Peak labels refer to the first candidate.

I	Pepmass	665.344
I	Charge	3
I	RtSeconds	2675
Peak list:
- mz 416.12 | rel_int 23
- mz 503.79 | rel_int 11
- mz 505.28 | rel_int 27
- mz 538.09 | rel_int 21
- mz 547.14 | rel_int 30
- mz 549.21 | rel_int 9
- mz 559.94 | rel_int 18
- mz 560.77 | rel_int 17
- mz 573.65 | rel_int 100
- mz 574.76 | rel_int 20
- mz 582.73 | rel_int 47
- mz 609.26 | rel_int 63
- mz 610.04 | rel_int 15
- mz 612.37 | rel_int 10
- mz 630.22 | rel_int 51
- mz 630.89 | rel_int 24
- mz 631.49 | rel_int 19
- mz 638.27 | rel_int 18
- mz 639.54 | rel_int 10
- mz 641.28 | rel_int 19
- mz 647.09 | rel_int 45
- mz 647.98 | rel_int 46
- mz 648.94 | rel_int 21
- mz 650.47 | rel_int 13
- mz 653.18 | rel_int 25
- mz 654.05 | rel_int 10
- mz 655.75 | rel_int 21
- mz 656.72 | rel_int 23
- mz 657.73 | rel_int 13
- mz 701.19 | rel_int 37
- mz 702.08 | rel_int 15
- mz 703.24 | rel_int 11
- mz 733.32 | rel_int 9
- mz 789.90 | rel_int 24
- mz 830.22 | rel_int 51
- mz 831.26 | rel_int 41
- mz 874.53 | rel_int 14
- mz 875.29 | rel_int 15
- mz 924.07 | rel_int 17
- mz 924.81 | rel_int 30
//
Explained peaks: y4 (416.12) | y7 +N[+0.9840]GI (701.19) | y8 +E (830.22) | b10 2+ (503.79) | b11 2+ +S (547.14) | b12 2+ +A (582.73) | b13 2+ +E (647.09) | b15 2+ +N[+0.9840]G (733.32) | b16 2+ +I (789.90) | b12-H2O 2+ (573.65) | b13-H2O 2+ (638.27) | y7 isotope (702.08)
Peptide call: AINAAHVEAESAEN[+0.9840]GIGLVK - 0.65
Measured neutral mass: 1993.010 Da

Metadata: Cleaved with trypsin. Note that fragmentation was by CID. Fragment m/z values are accurate only to about 0.5.